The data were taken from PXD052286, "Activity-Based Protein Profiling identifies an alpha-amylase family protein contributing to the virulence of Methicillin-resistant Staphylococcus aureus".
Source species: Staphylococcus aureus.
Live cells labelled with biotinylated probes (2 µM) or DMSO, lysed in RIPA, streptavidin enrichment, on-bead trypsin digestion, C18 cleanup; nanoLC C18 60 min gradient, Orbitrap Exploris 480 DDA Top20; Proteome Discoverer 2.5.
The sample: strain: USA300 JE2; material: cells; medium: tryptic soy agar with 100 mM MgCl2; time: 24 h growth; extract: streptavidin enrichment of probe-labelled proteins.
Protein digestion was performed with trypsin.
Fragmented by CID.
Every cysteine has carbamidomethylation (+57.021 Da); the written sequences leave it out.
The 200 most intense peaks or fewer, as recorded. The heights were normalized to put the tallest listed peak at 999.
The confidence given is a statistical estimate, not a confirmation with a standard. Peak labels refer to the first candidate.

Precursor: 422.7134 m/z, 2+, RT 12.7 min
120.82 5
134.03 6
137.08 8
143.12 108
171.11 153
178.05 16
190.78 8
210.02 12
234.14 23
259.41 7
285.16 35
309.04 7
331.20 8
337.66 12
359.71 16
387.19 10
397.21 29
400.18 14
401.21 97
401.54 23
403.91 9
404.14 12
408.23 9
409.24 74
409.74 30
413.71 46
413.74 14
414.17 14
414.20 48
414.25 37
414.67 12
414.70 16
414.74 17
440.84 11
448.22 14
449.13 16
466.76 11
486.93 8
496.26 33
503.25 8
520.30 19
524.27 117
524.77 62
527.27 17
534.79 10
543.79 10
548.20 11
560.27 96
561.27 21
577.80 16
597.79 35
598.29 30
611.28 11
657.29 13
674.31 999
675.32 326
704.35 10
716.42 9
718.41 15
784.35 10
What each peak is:
* 674.31 = y(5)
* 675.32 = y(5) 13C
* 171.11 = b(2)
* 143.12 = a(2)
* 560.27 = y(4)
* 414.20 = precursor-NH3(2+)
* 413.71 = precursor-H2O(2+)
* 285.16 = b(3)
* 397.21 = y(3)
* 234.14 = y(2)
* 561.27 = y(4) 13C
* 414.70 = precursor-NH3(2+) 13C
* 448.22 = b(4)
* 657.29 = y(5)-NH3
* 337.66 = y(5)(2+)
* 611.28 = b(5)
* 387.19 = y(6)(2+)
Possible sequences:
#1 AVNYYSK (98%)
Formula: C39H57N9O12; Calculated monoisotopic mass: 843.4127 Da; Bond coverage: 5 of 6